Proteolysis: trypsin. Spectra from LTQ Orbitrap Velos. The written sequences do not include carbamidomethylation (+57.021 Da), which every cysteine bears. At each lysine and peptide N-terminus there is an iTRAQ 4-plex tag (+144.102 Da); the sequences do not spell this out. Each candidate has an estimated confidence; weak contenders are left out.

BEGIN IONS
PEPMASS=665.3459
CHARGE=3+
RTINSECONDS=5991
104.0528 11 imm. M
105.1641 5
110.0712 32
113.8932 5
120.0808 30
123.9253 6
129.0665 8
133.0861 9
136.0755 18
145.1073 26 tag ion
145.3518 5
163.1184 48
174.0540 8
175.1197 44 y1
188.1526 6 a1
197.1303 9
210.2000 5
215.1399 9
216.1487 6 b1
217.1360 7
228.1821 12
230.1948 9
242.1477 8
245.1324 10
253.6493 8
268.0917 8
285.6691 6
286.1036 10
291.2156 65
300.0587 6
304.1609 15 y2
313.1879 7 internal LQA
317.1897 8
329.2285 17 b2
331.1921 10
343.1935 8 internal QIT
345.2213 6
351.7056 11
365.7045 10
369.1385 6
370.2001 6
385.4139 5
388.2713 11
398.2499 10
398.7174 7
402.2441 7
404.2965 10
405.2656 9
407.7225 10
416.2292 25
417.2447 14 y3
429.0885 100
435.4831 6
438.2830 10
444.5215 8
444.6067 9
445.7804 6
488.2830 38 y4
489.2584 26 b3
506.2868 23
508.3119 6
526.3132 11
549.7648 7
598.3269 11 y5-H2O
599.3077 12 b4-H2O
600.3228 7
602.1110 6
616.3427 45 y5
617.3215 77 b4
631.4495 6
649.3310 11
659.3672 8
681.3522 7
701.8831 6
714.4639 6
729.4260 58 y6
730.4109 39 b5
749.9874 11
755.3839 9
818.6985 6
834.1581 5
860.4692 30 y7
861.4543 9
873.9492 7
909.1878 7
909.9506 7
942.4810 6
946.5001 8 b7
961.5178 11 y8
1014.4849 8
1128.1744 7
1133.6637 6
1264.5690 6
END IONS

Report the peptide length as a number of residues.
A total of 16 residues.

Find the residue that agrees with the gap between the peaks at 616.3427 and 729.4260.
Difference 113.0833, in line with leucine or isoleucine (L/I) (residue mass 113.0841).

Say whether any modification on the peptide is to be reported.
The answer is no.

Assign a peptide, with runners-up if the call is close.
ALCQITDSTMLQAIER (99%)

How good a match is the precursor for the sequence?
The theoretical m/z is 665.3438, which gives an error of +3.2 ppm.

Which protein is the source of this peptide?
Coatomer subunit gamma-1 (COPG1, Q9Y678), residues 127 to 142.

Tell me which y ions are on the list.
y1, y2, y3, y4, y5, y6, y7 and y8.